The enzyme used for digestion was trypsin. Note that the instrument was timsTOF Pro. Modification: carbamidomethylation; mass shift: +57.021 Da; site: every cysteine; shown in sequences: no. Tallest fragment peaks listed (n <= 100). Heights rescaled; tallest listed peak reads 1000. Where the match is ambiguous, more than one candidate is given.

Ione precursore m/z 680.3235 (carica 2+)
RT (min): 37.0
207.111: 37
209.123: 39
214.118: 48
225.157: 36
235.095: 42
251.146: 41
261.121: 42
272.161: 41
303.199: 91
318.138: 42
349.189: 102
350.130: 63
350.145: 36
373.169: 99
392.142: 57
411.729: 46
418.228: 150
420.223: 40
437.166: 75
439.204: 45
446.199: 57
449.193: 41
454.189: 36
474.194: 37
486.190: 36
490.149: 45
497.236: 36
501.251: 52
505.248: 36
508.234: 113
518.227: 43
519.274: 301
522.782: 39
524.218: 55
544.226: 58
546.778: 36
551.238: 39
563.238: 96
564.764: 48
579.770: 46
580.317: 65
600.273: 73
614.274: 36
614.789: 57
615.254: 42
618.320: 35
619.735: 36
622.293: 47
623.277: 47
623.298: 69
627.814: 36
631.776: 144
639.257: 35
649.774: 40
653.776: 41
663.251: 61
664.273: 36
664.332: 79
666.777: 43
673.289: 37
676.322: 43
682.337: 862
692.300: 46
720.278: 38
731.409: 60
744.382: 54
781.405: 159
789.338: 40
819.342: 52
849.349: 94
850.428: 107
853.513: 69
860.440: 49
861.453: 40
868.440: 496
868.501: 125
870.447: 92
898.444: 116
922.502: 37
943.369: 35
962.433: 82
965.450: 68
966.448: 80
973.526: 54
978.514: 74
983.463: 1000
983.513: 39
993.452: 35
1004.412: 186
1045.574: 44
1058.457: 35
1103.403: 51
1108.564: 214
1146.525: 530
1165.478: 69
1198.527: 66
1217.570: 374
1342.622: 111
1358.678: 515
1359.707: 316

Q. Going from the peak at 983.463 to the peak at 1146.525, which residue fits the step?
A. The gap equals 163.062 and corresponds to tyrosine (Y), which has a residue mass of 163.063.

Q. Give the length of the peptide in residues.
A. Residue count: 13.

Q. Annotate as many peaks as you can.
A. 303.20 [y3+ +GVK], 418.23 [y4+ +D], 519.27 [y5+ +T], 682.34 [y6+ +Y], 781.41 [y7+ +V], 868.44 [y8+ +S], 983.46 [y9+ +D], 1146.53 [y10+ +Y], 1217.57 [y11+ +A], 214.12 [b3+ +AAA], 664.33 [y6-H2O+], 850.43 [y8-H2O+], 965.45 [y9-H2O+], 564.76 [y10-H2O++], 474.19 [b5-H2O+], 350.13 [int(AYD)], 373.17 [int(TDGV)], 437.17 [int(AYDS)], 966.45 [y9-H2O+ isotope]

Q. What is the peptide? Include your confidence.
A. AAAYDSVYTDGVK 0.99